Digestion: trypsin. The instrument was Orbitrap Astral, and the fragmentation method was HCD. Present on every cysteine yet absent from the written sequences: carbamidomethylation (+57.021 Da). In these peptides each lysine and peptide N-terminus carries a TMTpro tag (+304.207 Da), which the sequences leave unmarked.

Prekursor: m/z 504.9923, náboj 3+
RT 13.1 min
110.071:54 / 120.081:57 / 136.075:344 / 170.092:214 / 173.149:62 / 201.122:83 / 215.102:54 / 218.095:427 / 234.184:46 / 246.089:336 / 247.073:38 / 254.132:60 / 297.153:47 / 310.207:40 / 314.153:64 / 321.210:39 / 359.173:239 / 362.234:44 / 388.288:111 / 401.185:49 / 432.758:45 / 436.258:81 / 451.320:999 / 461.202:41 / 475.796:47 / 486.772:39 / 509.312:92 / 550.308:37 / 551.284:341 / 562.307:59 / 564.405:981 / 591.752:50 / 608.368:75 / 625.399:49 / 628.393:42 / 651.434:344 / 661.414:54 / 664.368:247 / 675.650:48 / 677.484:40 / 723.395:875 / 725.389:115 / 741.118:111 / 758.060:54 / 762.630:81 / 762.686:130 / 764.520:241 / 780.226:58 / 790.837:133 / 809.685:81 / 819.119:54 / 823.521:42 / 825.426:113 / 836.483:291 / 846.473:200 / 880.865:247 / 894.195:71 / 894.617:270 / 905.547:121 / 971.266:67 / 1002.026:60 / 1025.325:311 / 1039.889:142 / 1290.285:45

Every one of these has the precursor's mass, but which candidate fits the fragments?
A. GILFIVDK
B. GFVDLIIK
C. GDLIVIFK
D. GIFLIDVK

The answer is GFVDLIIK, option B.

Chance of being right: 99%
Matched peaks: y1 (451.320), y2 (564.405), y3 (677.484), b1 (362.234), b2 (509.312), b3 (608.368), b4 (723.395), b5 (836.483), F immonium (120.081)